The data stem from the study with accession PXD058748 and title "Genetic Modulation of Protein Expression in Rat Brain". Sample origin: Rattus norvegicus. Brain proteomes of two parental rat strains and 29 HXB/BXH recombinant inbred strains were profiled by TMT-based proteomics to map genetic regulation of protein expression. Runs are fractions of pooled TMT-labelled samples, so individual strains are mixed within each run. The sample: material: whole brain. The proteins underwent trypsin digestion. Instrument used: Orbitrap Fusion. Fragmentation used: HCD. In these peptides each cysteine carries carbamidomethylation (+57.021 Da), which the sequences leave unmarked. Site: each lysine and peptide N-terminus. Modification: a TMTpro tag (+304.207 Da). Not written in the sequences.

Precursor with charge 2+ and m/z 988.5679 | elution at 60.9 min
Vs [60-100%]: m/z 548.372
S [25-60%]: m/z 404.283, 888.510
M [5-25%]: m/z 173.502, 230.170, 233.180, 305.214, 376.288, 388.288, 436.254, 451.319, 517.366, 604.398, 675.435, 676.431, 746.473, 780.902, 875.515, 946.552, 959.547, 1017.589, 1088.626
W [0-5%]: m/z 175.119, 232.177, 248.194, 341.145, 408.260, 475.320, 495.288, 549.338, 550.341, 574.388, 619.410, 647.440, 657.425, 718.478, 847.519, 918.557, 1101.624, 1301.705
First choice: VLSAAEAAAPDGAPK
Reliability: 99%
Also possible: -
Modifications: only the fixed ones | Precursor mass error: -1.2 ppm | Share of listed intensity explained: 84% | Cleavages seen: 13 of 14 | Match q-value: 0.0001 | Protein match: N-alpha-acetyltransferase 30 (Naa30, D3ZWS6) | Protein's organism: Rattus norvegicus | Measured neutral mass: 1975.121 Da | Stretches of unproven order: P10-D11
Annotation: y1 451.319, y2 548.372, y3 619.410, y4 676.431, y6 888.510, y7 959.547, y9 1101.624, y11 1301.705, b1 404.283, b2 517.366, b3 604.398, b4 675.435, b5 746.473, b6 875.515, b7 946.552, b8 1017.589, b9 1088.626, b4-18 657.425, a1 376.288, a4 647.440, a5 718.478, a6 847.519, a7 918.557, int APDG 341.145, intact tag 305.214